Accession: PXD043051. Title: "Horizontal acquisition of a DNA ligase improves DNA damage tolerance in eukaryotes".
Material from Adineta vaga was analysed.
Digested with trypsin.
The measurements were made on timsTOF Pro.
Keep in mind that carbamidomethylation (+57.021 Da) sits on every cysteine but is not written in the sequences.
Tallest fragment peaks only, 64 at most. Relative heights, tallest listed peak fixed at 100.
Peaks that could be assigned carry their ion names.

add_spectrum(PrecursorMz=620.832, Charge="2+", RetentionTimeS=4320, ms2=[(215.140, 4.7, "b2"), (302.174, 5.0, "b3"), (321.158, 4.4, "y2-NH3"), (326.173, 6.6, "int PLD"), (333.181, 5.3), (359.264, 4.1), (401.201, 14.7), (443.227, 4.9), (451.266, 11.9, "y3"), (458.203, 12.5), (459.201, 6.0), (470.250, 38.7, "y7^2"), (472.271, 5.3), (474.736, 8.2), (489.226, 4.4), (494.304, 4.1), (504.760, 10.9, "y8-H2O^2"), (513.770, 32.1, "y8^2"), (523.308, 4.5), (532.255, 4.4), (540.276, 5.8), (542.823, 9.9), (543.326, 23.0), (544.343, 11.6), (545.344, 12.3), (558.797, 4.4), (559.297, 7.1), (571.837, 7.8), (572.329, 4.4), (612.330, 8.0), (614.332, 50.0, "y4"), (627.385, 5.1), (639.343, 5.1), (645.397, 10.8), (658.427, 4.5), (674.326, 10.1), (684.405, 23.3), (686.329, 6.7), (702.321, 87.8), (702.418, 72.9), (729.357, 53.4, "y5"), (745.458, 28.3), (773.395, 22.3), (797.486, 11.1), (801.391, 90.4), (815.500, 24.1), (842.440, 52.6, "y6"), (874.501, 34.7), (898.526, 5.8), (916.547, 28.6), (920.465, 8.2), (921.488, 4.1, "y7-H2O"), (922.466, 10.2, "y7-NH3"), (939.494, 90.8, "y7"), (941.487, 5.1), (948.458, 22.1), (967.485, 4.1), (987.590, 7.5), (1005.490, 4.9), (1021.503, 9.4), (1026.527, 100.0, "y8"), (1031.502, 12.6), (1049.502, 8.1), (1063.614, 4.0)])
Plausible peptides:
1. TISPLDYLYR, firm
Calculated mass: 1239.6499 Da
Backbone bonds with an ion: 6 of 9
Neutral mass: 1239.649 Da
Order not shown by the fragments: T1-I2, L8-R10